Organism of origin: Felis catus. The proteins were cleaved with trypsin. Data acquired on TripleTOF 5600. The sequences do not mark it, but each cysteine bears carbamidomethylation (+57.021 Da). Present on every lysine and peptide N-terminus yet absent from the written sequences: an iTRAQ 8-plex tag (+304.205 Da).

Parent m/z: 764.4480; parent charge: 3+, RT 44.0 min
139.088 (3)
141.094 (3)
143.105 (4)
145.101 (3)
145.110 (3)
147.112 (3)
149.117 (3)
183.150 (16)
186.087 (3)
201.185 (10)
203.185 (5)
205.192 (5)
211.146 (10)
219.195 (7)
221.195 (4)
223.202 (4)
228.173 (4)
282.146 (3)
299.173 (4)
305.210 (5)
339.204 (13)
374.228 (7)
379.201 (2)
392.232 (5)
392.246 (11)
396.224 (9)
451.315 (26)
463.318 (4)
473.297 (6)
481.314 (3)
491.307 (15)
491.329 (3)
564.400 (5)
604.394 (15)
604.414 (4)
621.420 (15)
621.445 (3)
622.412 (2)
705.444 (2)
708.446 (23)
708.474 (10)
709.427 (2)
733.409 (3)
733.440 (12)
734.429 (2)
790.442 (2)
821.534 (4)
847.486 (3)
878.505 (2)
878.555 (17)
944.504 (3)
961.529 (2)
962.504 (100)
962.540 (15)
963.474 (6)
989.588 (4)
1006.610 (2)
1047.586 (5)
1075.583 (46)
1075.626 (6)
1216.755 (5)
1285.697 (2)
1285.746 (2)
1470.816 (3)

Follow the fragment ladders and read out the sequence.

With m/z 764.4480 and charge 3+, the precursor has a neutral mass of 2290.322 Da.

y-ion series, C-terminus onward, starting at 19.018 (water plus a proton):
y1 451.315: +432.297 = K(+304.21)
y2 564.400: +113.085 = L/I
y3 621.420: +57.020 = G
y4 708.446: +87.026 = S
y5 821.534: +113.088 = L/I
y6 878.555: +57.021 = G
y7 1006.610: +128.055 = Q
y9 1216.755: +210.145 = a gap that may be L/I + P (this step gives no order)
Subtracting the last y ion from MH+: 1074.57 = residues not identified by this step

b series, N-terminal residue first, counted from a proton (1.007):
b1 392.246: +391.239 = S with the terminal +304.21
b2 491.307: +99.061 = V
b3 604.394: +113.087 = L/I
b4 733.440: +129.046 = E
b5 790.442: +57.002 = G
b7 962.504: +172.062 = a gap that may be D + G (this step gives no order)
b8 1075.583: +113.079 = L/I
b ion 1470.816: +395.233 = residues not identified by this step

So far the sequence reads SVLEG[gap 172.062]L[gap 210.145]QGLSGLK, with masses in place of the unread parts. Any L could be I.

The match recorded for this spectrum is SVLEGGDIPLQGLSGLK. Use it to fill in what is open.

GD weighs 172.048, for the gap of 172.062.
PL weighs 210.137, for the gap of 210.145.
Peptide mass: 2290.336 Da (calculated).

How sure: 99%
Ions assigned:
int QG	186.087
cleaved tag	305.210
int PLQ	339.204
b1	392.246
int PLQG	396.224
y1	451.315
a2	463.318
b2-H2O	473.297
b2	491.307
y2	564.400
b3	604.394
y3	621.420
a4	705.444
y4	708.446
b4	733.440
b5	790.442
y5	821.534
b6	847.486
y6	878.555
b7-H2O	944.504
b7	962.504
y7-NH3	989.588
y7	1006.610
a8	1047.586
b8	1075.583
y9	1216.755
b10	1285.746
b12	1470.816